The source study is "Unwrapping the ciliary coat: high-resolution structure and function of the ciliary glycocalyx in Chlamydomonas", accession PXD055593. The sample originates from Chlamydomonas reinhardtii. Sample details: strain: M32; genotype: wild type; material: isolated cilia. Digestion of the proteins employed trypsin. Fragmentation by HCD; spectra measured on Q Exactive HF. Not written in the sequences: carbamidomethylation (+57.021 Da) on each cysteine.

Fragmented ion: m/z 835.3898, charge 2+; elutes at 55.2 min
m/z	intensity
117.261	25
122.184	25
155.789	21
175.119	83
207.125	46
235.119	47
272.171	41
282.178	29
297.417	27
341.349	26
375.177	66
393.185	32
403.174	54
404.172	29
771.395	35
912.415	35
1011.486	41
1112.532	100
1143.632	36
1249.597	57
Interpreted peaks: y1 = 175.119, y7 = 912.415, y8 = 1011.486, y9 = 1112.532, y10 = 1249.597, b4-H2O = 403.174, PH-CO internal = 207.125, PH internal = 235.119
Peptide call: EGPHHTVYWTTGER, highly likely, 90%
PTMs: none
Molecular formula: C74H104N22O23
Intensity explained: 54%
Source protein: MORN repeat-containing protein 3 (CHLRE_07g328350v5, A0A2K3DJP7)
Organism: Chlamydomonas reinhardtii